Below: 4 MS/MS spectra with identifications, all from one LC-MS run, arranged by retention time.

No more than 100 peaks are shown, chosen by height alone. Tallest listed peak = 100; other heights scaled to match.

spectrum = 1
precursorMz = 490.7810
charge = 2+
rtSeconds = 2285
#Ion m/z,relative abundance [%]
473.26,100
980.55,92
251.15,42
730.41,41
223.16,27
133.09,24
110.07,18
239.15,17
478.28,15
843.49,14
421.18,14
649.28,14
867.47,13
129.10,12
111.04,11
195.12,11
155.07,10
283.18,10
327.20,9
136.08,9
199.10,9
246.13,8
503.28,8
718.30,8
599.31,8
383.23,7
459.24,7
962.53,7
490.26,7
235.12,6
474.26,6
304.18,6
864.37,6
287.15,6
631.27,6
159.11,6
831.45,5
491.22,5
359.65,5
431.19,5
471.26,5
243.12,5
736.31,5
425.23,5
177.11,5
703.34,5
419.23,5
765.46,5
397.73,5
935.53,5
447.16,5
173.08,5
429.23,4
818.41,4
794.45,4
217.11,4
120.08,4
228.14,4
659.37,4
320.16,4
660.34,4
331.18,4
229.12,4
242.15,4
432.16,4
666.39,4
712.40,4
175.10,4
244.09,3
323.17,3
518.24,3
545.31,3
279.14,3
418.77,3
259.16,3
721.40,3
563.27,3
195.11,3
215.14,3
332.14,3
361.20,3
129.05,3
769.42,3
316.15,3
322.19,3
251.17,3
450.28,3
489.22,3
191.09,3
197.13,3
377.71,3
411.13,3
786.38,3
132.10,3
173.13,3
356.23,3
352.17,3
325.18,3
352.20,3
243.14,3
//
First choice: HLAGVKDQL (prob. 0.99)
Modifications: none; Formula: C43H73N13O13; Bond coverage: 6 of 8
Fragment annotation: precursor 980.55, b2 251.15, y7 730.41, a2 223.16, imm. H 110.07, b5 478.28, y8 843.49, y4 503.28, b3-H2O 304.18, b8-H2O 831.45, internal-VKDQ 471.26, b8²⁺ 425.23, internal-AGV 228.14, y6 659.37, y2-H2O 242.15, y7-H2O 712.40, b7 721.40, b7²⁺ 361.20, b3 322.19, a5 450.28, y1 132.10, internal-AGVK 356.23, b7-H2O²⁺ 352.20, y2-NH3 243.14
Probable co-eluting peptide: HPDAPMSQV [z=2] - b2 235.12, b4 421.18, b5 518.24, b6 649.28, b7 736.31, b8 864.37

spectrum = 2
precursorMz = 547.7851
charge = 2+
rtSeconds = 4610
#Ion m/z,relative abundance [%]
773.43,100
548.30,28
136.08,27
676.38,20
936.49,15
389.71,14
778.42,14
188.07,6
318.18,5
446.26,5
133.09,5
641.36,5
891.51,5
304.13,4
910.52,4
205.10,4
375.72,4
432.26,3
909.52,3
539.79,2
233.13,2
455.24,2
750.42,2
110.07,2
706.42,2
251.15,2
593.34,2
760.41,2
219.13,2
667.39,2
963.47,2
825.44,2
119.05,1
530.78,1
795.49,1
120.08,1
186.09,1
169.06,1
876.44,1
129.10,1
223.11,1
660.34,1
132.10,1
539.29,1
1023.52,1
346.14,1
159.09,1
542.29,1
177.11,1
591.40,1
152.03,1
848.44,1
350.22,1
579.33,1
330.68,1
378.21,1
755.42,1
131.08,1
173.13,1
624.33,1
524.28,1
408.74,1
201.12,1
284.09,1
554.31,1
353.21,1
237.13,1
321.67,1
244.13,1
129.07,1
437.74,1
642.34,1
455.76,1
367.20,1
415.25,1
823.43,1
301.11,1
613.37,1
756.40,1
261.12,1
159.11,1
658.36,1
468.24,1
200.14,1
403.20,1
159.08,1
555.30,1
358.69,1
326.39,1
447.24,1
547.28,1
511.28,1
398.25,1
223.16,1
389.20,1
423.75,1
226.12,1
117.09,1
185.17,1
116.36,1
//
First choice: ASYPPRGFSL (prob. 0.99)
Modifications: none; Formula: C51H75N13O14; Bond coverage: 7 of 9
Fragment annotation: y7 773.43, imm. Y 136.08, y6 676.38, y8 936.49, b3-H2O 304.13, internal-YP-CO 233.13, y2 219.13, b9 963.47, imm. F 120.08, b8 876.44, y1 132.10, y9 1023.52, a8 848.44, y5 579.33, y7-H2O²⁺ 378.21, y7-H2O 755.42, a2 131.08, y2-H2O 201.12, internal-PPRGFS 642.34, y7-NH3 756.40, internal-YP 261.12, y6-H2O 658.36, b2 159.08, internal-PPRGF 555.30
Probable co-eluting peptide: GQDKLVHLW [z=2] - b2 186.09, y1 205.10, b3 301.11, y2 318.18, y3 455.24, b5 542.29, y4 554.31, b6 641.36, y5 667.39, b7 778.42, y6 795.49, b8 891.51, y7 910.52

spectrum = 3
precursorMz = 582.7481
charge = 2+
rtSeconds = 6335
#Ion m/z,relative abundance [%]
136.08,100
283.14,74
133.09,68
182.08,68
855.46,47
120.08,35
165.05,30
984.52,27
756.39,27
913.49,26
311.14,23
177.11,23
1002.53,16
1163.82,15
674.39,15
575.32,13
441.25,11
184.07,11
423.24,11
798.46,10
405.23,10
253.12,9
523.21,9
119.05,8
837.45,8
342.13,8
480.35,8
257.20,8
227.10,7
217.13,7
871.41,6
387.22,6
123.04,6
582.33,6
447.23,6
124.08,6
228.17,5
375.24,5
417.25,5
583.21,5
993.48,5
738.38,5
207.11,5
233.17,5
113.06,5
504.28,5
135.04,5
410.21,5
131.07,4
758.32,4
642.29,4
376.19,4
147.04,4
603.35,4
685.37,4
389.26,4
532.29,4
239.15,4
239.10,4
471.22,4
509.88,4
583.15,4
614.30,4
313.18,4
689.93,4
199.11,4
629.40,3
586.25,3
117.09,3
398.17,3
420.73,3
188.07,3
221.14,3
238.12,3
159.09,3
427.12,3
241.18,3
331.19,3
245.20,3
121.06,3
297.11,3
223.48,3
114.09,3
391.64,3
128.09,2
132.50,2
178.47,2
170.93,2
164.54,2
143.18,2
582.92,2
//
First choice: YFSPFPEDY (prob. 0.98)
Modifications: none; Formula: C58H69N9O17; Bond coverage: 5 of 8
Fragment annotation: imm. Y 136.08, a2 283.14, y1 182.08, imm. F 120.08, b2 311.14, y4 523.21, internal-PED 342.13, b5 642.29, internal-PFPE 471.22, a5 614.30, internal-PFPED 586.25, b3 398.17, y2 297.11
Probable co-eluting peptide: YFVKFLDAY [z=2] - y2 253.12, b3 410.21, b5 685.37, y6 756.39, b6 798.46, y7 855.46, b7 913.49, b8 984.52, y8 1002.53

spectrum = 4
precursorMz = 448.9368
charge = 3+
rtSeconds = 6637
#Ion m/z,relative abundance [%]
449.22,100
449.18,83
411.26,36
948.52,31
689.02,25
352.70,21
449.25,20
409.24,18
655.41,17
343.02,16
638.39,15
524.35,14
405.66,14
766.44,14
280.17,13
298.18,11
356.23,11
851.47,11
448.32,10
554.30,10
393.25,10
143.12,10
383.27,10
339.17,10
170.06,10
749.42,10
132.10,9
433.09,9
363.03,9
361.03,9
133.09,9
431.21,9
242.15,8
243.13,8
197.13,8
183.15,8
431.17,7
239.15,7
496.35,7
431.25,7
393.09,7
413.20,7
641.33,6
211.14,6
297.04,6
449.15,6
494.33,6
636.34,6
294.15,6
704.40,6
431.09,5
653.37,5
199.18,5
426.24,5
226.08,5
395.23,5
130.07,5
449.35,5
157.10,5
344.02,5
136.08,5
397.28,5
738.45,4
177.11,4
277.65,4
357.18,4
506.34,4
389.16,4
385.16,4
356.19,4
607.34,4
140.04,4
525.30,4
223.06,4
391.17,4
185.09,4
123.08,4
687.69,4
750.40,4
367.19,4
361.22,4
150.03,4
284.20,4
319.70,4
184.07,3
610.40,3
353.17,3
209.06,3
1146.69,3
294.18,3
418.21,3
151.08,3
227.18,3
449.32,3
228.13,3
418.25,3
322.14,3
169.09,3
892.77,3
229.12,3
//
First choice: AVILPPLSPYFK (prob. 0.90)
Modifications: none; Formula: C68H105N13O15; Bond coverage: 6 of 11
Fragment annotation: y8 948.52, y7 851.47, y4 554.30, a2 143.12, y5 641.33, b5 494.33, y7²⁺ 426.24, imm. Y 136.08, b4 397.28, y4²⁺ 277.65, b3 284.20, y2 294.18

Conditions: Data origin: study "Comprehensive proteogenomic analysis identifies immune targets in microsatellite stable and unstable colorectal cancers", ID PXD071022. The sample was taken from Homo sapiens. Was there a digestion step? No, the peptides were measured without protease treatment. Tandem mass spectra were obtained on Orbitrap Ascend.